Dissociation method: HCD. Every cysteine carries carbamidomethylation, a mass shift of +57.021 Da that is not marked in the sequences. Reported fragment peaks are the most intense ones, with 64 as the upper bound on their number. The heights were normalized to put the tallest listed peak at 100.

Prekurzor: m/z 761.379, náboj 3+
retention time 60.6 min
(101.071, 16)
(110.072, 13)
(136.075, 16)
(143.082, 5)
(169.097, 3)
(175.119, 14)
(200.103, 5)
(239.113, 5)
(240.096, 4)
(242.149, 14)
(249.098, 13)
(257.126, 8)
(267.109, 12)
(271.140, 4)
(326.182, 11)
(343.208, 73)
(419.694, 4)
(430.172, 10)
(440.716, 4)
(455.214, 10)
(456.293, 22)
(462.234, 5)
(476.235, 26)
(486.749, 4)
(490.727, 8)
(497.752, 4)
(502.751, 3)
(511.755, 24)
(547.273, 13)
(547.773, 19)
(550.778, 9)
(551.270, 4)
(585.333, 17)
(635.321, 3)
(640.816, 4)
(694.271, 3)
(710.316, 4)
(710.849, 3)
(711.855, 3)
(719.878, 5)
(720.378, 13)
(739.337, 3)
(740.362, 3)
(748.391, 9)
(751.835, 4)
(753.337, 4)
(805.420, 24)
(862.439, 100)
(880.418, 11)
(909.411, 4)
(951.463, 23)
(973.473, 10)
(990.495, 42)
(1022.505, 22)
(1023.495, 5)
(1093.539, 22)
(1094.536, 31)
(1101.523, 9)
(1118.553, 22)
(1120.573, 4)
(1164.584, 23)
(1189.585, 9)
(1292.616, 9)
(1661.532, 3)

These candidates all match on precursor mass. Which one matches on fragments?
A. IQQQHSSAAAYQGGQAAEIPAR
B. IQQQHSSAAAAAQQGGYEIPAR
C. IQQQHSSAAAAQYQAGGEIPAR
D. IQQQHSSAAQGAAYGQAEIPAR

Candidate B.

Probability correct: 99%
Interpreted peaks:
m/z 862.439: y8
m/z 343.208: y3
m/z 990.495: y9
m/z 476.235: b9^2
m/z 511.755: b10^2
m/z 805.420: y7
m/z 1164.584: b12
m/z 951.463: b9
m/z 1022.505: b10
m/z 1093.539: b11
m/z 456.293: y4
m/z 1118.553: y10
m/z 585.333: y5
m/z 136.075: Imm-Y
m/z 101.071: Imm-Q
m/z 175.119: y1
m/z 242.149: b2
m/z 547.273: b11^2
m/z 110.072: Imm-H
m/z 326.182: y3-17
m/z 880.418: b8
m/z 973.473: y9-17
m/z 748.391: y6
m/z 1101.523: y10-17
m/z 1189.585: y11
m/z 550.778: y10-18^2
m/z 257.126: internal QQ
m/z 200.103: internal AQ
m/z 143.082: internal AA
m/z 486.749: y9-18^2
m/z 271.140: internal AAQ
m/z 440.716: b8^2
m/z 551.270: y10-17^2
m/z 635.321: b5
m/z 710.849: b14^2
m/z 502.751: b10-18^2
m/z 169.097: internal PA